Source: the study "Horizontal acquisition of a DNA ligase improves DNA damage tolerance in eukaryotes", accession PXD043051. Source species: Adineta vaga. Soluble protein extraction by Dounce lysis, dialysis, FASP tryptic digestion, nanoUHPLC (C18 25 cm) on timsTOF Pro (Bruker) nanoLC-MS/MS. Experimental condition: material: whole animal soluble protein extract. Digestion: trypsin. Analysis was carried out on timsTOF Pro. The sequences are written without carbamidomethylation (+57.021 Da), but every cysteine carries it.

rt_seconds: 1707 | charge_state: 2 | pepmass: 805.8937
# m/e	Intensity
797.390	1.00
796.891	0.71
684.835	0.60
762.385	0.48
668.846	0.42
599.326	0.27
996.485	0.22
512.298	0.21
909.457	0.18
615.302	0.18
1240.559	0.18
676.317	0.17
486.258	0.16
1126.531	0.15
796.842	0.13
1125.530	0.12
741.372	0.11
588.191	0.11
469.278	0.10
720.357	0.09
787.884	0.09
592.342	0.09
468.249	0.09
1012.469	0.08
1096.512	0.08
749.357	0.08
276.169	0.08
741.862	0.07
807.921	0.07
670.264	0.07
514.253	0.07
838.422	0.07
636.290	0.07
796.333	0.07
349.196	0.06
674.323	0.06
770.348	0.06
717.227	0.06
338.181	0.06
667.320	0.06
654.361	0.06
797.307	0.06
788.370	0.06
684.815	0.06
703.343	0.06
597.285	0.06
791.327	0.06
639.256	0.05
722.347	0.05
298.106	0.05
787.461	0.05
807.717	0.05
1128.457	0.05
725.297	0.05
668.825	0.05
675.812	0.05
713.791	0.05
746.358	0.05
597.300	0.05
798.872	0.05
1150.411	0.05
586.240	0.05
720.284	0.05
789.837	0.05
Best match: ELDKESFYSHVTR
P(correct): 0.90
Competing matches: ELKDESFYSHVTR [0.05]
Molecular formula: C71H107N19O24; Explained intensity: 59%; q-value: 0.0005; Measured neutral mass: 1609.773 Da; Order not fixed by the main ion series: D3-K4, H10-V11, T12-R13
Assigned peaks for the leading candidate:
276.169  y2 +TR
512.298  y4 +HV
599.326  y5 +S
762.385  y6 +Y
909.457  y7 +F
996.485  y8 +S
1125.530  y9 +E
684.835  y11^2 +DK
741.372  y12^2 +L
486.258  b4
615.302  b5 +E
1012.469  b8 +SFY
676.317  y11-NH3^2
468.249  b4-H2O
597.285  b5-H2O
796.891  p-H2O^2
797.390  p-NH3^2
338.181  internal HVT
1126.531  y9+i